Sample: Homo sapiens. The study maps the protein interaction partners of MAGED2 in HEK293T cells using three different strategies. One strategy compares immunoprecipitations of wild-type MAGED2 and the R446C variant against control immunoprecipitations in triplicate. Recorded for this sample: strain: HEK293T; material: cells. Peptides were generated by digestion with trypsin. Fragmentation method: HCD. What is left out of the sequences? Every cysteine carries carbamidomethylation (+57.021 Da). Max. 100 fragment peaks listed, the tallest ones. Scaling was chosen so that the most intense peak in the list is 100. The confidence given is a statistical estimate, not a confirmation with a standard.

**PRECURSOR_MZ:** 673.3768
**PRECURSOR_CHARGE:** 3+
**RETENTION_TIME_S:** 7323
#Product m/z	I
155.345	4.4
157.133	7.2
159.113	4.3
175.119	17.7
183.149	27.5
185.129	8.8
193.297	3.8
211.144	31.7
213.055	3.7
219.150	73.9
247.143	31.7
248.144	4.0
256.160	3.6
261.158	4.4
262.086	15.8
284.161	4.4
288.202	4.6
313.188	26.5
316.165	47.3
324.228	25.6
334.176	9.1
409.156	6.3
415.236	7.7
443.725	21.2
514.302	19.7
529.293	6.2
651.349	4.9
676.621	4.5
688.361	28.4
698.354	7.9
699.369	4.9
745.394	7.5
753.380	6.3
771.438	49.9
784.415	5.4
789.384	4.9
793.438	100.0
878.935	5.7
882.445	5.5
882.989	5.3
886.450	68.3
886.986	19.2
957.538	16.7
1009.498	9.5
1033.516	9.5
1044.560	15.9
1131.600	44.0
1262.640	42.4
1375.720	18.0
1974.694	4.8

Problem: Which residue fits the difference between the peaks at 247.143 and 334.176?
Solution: Measured gap 87.033 versus residue mass 87.032: a match to serine (S).

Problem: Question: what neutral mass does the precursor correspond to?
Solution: 2017.109 Da, i.e. (m/z − 1.00728) × 3.

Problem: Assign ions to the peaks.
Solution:
y1+	175.119
y6+	771.438
y8+	957.538
y9+	1044.560
y10+	1131.600
y11+	1262.640
y12+	1375.720
y12++	688.361
y14++	793.438
b2+	247.143
b3+	334.176
b3-H2O+	316.165
b4-H2O+	415.236
a2+	219.150
int. PI-CO	183.149
int. PI	211.144
int. SVP	284.161
int. PII	324.228

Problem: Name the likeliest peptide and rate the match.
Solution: FVSVPIIMSSSVPEKIER, 99%

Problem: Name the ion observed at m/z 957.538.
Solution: The ion y8+ gives the peak at m/z 957.538; it corresponds to the last 8 residues (SVPEKIER), charge 1+.